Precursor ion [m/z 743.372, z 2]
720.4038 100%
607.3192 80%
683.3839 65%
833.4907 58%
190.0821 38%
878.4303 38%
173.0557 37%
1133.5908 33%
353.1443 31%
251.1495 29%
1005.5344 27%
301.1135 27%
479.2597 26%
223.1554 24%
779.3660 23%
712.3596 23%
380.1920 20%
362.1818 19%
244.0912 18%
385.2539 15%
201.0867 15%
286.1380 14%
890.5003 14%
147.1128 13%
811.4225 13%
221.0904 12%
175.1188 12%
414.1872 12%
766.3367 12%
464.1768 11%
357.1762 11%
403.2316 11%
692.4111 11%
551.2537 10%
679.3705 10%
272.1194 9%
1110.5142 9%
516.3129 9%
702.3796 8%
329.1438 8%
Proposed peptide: HIEVQILGDQYGN - high, 99%
Modifications: none; Chemical formula: C65H100N18O22; Protein: Pyruvate carboxylase, mitochondrial (PC, P11498); Species: Homo sapiens
Assignments: 190.0821 y(2), 353.1443 y(3), 766.3367 y(7), 251.1495 b(2), 380.1920 b(3), 479.2597 b(4), 607.3192 b(5), 720.4038 b(6), 833.4907 b(7), 890.5003 b(8), 1005.5344 b(9), 1133.5908 b(10), 173.0557 y(2)-17, 464.1768 y(4)-17, 362.1818 b(3)-18, 223.1554 a(2), 692.4111 a(6), 221.0904 int(YG), 244.0912 int(DQ), 286.1380 int(LGD), 301.1135 int(GDQ), 357.1762 int(EVQ)

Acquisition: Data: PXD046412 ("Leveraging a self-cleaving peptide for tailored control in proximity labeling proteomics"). Species: Homo sapiens. The study tests a T2A self-cleaving peptide and a non-cleavable mutant as matched controls for TurboID proximity labeling, so that the protein of interest is present in both experimental and control setups. It is applied to find interactors of the glucocorticoid receptor and the SARS-CoV-2 nucleocapsid and NSP7 proteins in doxycycline-inducible human cells. Proteolysis: trypsin. The instrument in this experiment was Q Exactive HF. The software merged each recognised isotope cluster into one peak at charge 1.